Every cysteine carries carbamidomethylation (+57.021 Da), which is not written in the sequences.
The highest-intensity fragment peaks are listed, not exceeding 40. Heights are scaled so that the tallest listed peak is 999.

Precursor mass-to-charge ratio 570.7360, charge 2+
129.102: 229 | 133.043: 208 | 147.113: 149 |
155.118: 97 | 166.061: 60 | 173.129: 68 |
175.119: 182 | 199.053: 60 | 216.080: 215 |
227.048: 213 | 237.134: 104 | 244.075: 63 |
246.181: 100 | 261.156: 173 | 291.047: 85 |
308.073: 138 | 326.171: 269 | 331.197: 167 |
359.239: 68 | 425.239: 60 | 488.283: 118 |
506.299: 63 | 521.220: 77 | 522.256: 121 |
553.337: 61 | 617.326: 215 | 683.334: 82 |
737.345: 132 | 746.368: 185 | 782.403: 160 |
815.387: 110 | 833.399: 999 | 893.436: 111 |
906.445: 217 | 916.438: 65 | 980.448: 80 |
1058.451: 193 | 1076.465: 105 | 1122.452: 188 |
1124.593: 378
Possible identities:
1. CM(+15.99)SEEEAIR (near certain)
Mods: oxidation on M2
Elemental formula: C43H73N13O19S2
Calculated monoisotopic mass: 1139.4587 Da
Precursor mass error: -1.1 ppm
Explained intensity: 37%
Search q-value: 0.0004
Order taken from the database: C1-M2, A7-I8
Assignments:
129.102: 229 = ? | 133.043: 208 = a1 | 147.113: 149 = ? |
155.118: 97 = ? | 166.061: 60 = ? | 173.129: 68 = ? |
175.119: 182 = y1 | 199.053: 60 = ? | 216.080: 215 = ? |
227.048: 213 = ? | 237.134: 104 = ? | 244.075: 63 = b2-CH4SO |
246.181: 100 = ? | 261.156: 173 = ? | 291.047: 85 = ? |
308.073: 138 = b2 | 326.171: 269 = ? | 331.197: 167 = ? |
359.239: 68 = y3 | 425.239: 60 = ? | 488.283: 118 = y4 |
506.299: 63 = ? | 521.220: 77 = ? | 522.256: 121 = ? |
553.337: 61 = ? | 617.326: 215 = y5 | 683.334: 82 = ? |
737.345: 132 = ? | 746.368: 185 = y6 | 782.403: 160 = ? |
815.387: 110 = y7-H2O | 833.399: 999 = y7 | 893.436: 111 = ? |
906.445: 217 = ? | 916.438: 65 = y8-CH4SO | 980.448: 80 = ? |
1058.451: 193 = ? | 1076.465: 105 = ? | 1122.452: 188 = ? |
1124.593: 378 = ?

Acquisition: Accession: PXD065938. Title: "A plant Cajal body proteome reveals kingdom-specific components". Organism: Nicotiana benthamiana. Sample conditions: material: leaf nuclear fractions and isolated Cajal bodies; extract: fluorescence-activated sorted nuclei and particles, crosslink reversed; method: label-free, Orbitrap Exploris 480, top20 HCD; pooled peak list. Protease for the digest: trypsin. Peaks come from MaxQuant's processed lists, in which most multiply charged fragments are given as 1+.